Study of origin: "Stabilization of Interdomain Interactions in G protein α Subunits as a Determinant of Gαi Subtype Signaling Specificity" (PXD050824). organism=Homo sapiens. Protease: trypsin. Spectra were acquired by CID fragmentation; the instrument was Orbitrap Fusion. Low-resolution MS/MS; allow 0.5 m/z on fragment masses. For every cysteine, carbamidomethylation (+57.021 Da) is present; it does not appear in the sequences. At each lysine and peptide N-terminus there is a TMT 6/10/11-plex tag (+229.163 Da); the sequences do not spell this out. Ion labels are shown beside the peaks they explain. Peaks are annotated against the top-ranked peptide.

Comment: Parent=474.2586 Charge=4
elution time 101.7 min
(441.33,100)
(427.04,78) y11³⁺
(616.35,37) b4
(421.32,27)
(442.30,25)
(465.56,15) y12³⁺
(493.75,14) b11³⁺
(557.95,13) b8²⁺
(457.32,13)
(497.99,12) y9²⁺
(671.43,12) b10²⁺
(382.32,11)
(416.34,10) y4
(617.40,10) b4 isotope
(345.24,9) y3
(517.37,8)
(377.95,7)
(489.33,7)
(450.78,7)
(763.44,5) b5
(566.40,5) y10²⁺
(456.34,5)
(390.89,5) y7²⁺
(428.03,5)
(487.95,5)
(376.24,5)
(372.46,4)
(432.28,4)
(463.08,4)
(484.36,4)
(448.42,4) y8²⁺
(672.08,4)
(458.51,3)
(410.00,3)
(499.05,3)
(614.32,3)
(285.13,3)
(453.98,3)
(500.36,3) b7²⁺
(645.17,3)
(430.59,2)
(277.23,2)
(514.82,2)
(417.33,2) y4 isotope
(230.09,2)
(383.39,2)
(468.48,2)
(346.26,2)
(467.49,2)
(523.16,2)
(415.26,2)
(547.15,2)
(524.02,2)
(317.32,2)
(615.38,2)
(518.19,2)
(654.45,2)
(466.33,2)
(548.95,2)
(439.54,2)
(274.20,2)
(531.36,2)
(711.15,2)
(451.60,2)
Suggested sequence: ISADFHVDLNHAAVR
Confidence: 99%
Chemical formula: C81[13C]4H133N24[15N]O24
Monoisotopic mass: 1893.0060 Da
Explained intensity: 43%
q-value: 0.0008
Taxon: Homo sapiens